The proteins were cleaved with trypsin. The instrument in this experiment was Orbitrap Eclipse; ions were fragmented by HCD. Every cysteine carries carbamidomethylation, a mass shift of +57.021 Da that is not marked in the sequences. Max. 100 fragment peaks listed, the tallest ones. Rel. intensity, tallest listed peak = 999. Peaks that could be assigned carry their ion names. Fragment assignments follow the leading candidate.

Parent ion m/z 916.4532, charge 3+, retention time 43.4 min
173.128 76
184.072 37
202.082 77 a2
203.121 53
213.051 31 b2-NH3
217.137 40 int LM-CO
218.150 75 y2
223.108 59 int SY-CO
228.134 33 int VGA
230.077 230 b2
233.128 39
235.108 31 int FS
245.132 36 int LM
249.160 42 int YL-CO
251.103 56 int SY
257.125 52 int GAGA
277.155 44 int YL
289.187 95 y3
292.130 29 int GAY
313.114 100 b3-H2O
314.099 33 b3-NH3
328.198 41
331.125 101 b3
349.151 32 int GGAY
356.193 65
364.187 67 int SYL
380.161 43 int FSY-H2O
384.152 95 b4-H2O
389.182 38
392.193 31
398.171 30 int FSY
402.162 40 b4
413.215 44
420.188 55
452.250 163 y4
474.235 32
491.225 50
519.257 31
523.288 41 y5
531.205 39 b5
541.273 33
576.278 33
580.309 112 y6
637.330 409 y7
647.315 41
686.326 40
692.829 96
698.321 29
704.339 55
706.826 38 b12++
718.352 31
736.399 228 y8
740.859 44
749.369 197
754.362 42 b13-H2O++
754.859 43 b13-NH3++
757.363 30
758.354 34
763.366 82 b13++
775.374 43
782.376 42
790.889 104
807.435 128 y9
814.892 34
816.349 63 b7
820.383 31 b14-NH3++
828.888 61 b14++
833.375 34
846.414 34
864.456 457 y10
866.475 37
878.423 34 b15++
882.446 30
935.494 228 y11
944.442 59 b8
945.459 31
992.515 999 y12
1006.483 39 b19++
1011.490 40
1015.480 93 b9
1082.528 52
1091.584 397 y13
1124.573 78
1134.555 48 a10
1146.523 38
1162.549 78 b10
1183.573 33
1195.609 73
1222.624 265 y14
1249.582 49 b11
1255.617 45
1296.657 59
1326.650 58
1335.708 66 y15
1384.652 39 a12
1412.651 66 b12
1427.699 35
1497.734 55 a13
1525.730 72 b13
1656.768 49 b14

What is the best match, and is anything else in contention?
NDTAEERKAFSYLMVGAGAVGGAYAAK, probability 99%

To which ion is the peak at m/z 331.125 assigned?
What appears at m/z 331.125 is b3, namely the first 3 residues (NDT), charge 1+.